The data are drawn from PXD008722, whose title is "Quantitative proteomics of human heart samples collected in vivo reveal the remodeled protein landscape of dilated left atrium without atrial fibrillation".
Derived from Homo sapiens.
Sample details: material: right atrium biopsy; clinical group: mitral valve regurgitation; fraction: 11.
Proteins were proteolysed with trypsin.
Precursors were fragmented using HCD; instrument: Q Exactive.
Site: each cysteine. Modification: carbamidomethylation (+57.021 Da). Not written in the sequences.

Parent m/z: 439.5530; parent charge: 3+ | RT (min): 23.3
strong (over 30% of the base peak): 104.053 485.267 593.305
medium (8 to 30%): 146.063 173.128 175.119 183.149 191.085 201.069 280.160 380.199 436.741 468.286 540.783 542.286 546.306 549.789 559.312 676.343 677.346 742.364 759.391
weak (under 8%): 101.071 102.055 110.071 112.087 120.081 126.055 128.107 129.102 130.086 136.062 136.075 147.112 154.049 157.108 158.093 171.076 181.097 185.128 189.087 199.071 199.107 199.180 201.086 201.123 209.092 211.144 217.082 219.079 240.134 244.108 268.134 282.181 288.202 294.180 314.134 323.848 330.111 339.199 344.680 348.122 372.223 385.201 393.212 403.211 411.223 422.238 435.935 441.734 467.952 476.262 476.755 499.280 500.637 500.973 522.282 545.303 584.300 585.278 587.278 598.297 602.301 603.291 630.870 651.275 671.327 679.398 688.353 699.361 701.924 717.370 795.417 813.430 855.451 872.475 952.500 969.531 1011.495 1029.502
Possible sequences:
#1 MSEPIAEPMRR: almost certain, 99%
Calculated mass: 1315.6377 Da
Mass error: -0.4 ppm
Share of listed intensity explained: 69%
Backbone bonds with an ion: 8 of 10
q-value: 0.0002
Measured neutral mass: 1315.637 Da
Order not shown by the fragments: P8-R10
Fragment annotation: {"y8^2": 485.27, "y10^2": 593.31, "imm(M)": 104.05, "int(PI-CO)": 183.15, "y1": 175.12, "y6^2": 380.20, "y4": 559.31, "y7^2": 436.74, "y9^2": 549.79, "y9-H2O^2": 540.78, "y6-NH3": 742.36, "a2": 191.09, "y4^2": 280.16, "b2-H2O": 201.07, "y6": 759.39, "y4-NH3": 542.29, "int(PI)": 211.14, "imm(E)": 102.06, "b3-H2O": 330.11, "y8-NH3^2": 476.76, "b2": 219.08, "int(PIA)": 282.18, "int(EPIA)": 411.22, "y8^3": 323.85, "int(SE-CO)": 189.09, "int(SE)": 217.08, "y7-NH3": 855.45, "y5-NH3": 671.33, "int(SE-H2O)": 199.07, "y7": 872.48, "y10-H2O^2": 584.30, "imm(R-NH3)": 112.09, "y5": 688.35, "y8": 969.53, "int(SEP)": 314.13, "y5^2": 344.68, "y8-NH3": 952.50, "int(PMR)": 385.20, "y8-H2O^2": 476.26, "y1-NH3": 158.09, "int(AE)": 201.09, "b3": 348.12, "y1-H2O": 157.11, "int(IA)": 185.13}